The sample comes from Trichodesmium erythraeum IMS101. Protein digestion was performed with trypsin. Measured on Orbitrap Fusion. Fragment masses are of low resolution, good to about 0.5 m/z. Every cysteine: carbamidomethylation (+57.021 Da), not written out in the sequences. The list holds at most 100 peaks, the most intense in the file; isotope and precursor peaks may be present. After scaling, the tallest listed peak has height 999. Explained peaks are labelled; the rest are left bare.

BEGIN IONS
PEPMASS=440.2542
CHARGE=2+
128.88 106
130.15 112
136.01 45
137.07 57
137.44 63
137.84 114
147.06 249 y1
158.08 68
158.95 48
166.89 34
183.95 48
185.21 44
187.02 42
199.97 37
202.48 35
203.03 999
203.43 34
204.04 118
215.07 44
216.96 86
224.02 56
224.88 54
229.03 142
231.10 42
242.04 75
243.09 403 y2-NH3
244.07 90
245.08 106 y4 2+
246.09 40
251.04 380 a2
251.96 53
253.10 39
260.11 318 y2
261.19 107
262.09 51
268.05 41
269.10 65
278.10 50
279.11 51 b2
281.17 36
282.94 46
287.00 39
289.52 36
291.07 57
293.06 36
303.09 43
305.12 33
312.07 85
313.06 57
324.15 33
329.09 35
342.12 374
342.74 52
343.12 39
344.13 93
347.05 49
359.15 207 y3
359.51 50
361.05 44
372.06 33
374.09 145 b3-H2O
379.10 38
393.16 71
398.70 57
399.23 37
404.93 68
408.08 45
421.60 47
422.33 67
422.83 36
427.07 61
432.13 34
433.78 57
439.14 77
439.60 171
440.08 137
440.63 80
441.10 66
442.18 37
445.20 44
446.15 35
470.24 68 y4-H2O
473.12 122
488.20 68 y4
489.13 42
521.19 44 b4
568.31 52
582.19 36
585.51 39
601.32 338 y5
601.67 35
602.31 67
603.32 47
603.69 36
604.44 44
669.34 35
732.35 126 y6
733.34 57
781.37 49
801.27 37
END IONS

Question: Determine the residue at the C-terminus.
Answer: Lysine, symbol K.

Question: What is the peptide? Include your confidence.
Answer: FMLEVLK (confidence 0.99)

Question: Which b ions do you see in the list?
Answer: b2 and b4.

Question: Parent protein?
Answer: HAD-superfamily hydrolase, subfamily IA, variant 3 (Tery_2465, Q111Z8), residues 116 to 122.

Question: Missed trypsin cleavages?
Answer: It has none.